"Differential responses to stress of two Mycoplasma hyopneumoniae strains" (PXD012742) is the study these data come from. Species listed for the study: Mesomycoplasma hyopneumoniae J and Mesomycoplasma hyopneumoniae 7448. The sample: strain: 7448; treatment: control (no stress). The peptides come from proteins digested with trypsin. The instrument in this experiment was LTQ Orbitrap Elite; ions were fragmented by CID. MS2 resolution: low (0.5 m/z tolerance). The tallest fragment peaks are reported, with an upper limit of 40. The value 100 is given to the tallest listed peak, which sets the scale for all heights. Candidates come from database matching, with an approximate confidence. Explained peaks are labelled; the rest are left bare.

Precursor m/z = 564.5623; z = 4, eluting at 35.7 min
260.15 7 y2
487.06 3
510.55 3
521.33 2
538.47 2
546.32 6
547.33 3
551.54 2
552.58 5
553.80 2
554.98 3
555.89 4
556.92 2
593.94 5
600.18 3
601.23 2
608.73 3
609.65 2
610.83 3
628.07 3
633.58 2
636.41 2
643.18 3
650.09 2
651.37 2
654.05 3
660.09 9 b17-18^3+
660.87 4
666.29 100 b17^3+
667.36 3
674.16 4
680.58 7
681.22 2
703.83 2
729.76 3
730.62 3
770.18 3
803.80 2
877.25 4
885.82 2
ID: SELKSHNLGHLLEFFKDIK [0.99]
Mods: none; Formula: C104H163N27O29; Calculated mass: 2254.2110 Da; Share of listed intensity explained: 51%; Cleavages seen: 1 of 18; Residues whose order the peaks leave open: S1-D17, I18-K19